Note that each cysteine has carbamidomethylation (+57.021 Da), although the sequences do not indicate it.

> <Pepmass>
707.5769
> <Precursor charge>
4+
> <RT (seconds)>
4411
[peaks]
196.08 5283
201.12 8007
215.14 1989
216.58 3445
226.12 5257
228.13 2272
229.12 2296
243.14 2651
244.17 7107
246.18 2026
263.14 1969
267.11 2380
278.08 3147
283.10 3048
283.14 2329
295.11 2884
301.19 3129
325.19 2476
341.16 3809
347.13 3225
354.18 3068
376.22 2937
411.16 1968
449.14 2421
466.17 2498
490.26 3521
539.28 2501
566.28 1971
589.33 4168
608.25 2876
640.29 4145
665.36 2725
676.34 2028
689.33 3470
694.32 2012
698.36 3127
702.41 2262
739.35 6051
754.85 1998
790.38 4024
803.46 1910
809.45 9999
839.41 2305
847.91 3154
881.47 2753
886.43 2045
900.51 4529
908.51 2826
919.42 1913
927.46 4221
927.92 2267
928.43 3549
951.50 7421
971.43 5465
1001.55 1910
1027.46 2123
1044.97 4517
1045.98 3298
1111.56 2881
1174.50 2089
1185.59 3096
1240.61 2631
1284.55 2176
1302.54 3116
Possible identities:
1. [Delta:H(2)C(2)]-WQQGNVFSCSVMHEALHNHYTQK [highly likely, 85%]
Theoretical neutral mass: 2826.2755 Da | Cleavages seen: 15 of 22 | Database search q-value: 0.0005 | Measured neutral mass: 2826.278 Da | Order not fixed by the main ion series: W1-Q2, Q3-N5, S10-V11, A15-L16, T21-K23
Peaks accounted for:
376.22 → y3 +TQK
539.28 → y4 +Y
676.34 → y5 +H
226.12 → y5+++
790.38 → y6 +N
927.46 → y7 +H
1111.56 → y9 +AL
1240.61 → y10 +E
689.33 → y11++ +H
754.85 → y12++ +M
847.91 → y14++ +SV
927.92 → y15++ +C
971.43 → y16++ +S
1044.97 → y17++ +F
341.16 → b2 +[Delta:H(2)C(2)]-WQ
640.29 → b5 +QGN
739.35 → b6 +V
886.43 → b7 +F
919.42 → y15-NH3++
1302.54 → b11-NH3

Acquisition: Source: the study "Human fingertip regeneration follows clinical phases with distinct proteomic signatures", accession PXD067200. The sample comes from Homo sapiens. The protease here was trypsin. The mass spectrometer used for acquisition was Q Exactive HF.